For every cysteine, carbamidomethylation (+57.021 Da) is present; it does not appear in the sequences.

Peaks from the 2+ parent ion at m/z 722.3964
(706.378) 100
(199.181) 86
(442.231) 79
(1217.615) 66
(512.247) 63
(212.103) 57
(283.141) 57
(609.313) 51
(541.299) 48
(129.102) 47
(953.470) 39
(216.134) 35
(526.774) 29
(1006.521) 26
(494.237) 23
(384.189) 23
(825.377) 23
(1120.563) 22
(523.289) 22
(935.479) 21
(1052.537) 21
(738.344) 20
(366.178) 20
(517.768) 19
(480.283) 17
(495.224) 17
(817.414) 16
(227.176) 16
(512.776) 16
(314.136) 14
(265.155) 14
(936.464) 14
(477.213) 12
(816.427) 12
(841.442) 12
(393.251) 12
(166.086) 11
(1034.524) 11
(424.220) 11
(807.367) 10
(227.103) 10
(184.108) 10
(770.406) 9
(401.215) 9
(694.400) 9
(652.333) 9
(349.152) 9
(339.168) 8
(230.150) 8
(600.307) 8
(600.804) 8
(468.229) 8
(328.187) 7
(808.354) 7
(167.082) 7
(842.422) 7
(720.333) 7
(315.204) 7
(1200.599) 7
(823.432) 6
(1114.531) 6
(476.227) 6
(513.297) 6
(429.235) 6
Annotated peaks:
m/z 166.086: y1 +F
m/z 265.155: y2 +V
m/z 393.251: y3 +K
m/z 480.283: y4 +S
m/z 706.378: y6 +PE
m/z 935.479: y8 +TQ
m/z 1006.521: y9 +A
m/z 1120.563: y10 +N
m/z 1217.615: y11 +P
m/z 227.176: b2 +LI
m/z 816.427: y7-H2O
m/z 817.414: y7-NH3
m/z 1200.599: y11-NH3
m/z 600.307: y11-H2O 2+
m/z 600.804: y11-NH3 2+
m/z 1034.524: b10-NH3
m/z 199.181: a2
m/z 283.141: internal-PNA
m/z 314.136: internal-PES
m/z 315.204: internal-SKV
m/z 384.189: internal-PNAT
m/z 442.231: internal-PESK
m/z 512.247: internal-PNATQ
m/z 541.299: internal-PESKV
Proposed peptide: LIPNATQPESKVF
Match confidence: confident, 99%
Modifications: none; Elemental formula: C66H106N16O20; Error: +0.9 ppm; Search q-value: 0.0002; Neutral mass: 1442.778 Da

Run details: Taxonomy: Homo sapiens. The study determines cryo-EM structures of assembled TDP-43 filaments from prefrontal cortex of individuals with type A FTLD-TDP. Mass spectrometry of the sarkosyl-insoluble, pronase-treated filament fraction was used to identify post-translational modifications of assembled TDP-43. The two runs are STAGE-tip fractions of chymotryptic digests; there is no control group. Protease used: chymotrypsin. Acquisition details: instrument Orbitrap Eclipse, fragmentation HCD.